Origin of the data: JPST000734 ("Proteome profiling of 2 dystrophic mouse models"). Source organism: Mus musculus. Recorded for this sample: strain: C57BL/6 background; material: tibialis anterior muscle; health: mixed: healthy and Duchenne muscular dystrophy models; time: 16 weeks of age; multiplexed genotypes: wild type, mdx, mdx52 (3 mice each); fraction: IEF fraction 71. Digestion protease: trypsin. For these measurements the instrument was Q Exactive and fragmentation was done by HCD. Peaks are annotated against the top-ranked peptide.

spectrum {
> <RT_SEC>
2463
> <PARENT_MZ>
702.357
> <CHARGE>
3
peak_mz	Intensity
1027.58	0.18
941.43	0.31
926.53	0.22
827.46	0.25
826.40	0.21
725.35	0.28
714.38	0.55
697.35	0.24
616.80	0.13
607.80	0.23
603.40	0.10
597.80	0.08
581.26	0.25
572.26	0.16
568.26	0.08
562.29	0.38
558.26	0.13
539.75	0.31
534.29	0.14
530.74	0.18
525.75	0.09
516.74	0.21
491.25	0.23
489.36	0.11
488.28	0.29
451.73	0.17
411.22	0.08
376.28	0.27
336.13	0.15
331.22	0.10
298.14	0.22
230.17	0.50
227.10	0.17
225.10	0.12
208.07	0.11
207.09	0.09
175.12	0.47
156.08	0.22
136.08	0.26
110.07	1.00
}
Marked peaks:
  175.12 y1+ +R
  488.28 y4+ +ALE
  714.38 y6+ +PE
  827.46 y7+ +L
  926.53 y8+ +V
  1027.58 y9+ +T
  331.22 b1+ +(tmt)-T
  491.25 b2+ +C(cam)
  562.29 b3+ +A
  725.35 b4+ +Y
  826.40 b5+ +T
  941.43 b6+ +N(deam)
  539.75 b7++ +H
  697.35 y6-NH3+
  530.74 b7-H2O++
  581.26 b8-H2O++
  534.29 a3+
  227.10 int(PE)
  298.14 int(PEA)
  411.22 int(LPEA)
  110.07 immonium H
  136.08 immonium Y
  230.17 whole tag
Peptide candidates: {"(tmt)-TC(cam)AYTN(deam)HTVLPEALER": "99%"}
Mods: a TMT 6/10/11-plex tag on the N-terminus, carbamidomethylation on C2 and deamidation on N6
Molecular formula: C88[13C]4H146N23[15N]O30S
Intensity explained: 74%
Cleavages seen: 12 of 15
Neutral mass: 2104.049 Da
Stretches of unproven order: P11-E12, A13-E15